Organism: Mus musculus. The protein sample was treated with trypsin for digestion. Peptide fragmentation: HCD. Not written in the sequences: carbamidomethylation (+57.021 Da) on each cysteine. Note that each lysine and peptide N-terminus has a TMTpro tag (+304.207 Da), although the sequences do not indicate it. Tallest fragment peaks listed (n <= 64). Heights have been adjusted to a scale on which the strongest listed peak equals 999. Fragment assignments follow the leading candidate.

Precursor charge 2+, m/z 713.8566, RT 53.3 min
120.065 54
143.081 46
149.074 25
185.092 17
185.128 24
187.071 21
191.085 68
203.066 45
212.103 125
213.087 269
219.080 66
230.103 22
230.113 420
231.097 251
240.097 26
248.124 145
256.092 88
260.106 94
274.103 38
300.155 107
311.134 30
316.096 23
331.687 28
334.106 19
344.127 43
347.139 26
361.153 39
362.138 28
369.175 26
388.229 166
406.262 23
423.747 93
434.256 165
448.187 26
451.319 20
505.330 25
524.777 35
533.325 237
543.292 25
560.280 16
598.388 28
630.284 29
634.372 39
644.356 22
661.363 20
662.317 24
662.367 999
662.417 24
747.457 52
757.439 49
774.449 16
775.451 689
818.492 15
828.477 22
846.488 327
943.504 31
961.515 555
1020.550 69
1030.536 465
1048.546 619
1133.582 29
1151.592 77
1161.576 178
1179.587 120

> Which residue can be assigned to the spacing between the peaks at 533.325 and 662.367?
Delta = 129.042; match: glutamate (E) (residue mass 129.043).

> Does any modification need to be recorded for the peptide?
None to report.

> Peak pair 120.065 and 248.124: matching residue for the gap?
The gap comes to 128.059. The residue that fits is glutamine (Q), residue mass 128.059.

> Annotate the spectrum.
120.065 y1, 248.124 y2, 434.256 b1, 533.325 b2, 662.367 b3, 775.451 b4, 846.488 b5, 961.515 b6, 1048.546 b7, 1179.587 b8, 230.113 y2-H2O, 231.097 y2-NH3, 361.153 y3-H2O, 362.138 y3-NH3, 448.187 y4-H2O, 644.356 b3-H2O, 757.439 b4-H2O, 828.477 b5-H2O, 943.504 b6-H2O, 1030.536 b7-H2O, 1161.576 b8-H2O, 406.262 a1, 505.330 a2, 634.372 a3, 747.457 a4, 818.492 a5, 1020.550 a7, 1151.592 a8, 185.128 internal-LA, 187.071 internal-AD, 191.085 internal-SM-CO, 203.066 internal-DS, 219.080 internal-SM, 256.092 internal-ADS-H2O, 260.106 internal-MQ, 274.103 internal-ADS, 300.155 internal-LAD, 316.096 internal-DSM-H2O, 334.106 internal-DSM, 347.139 internal-SMQ

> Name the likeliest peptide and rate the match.
EVELADSMQT
Assignment confidence: secure

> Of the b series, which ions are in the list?
b1, b2, b3, b4, b5, b6, b7 and b8.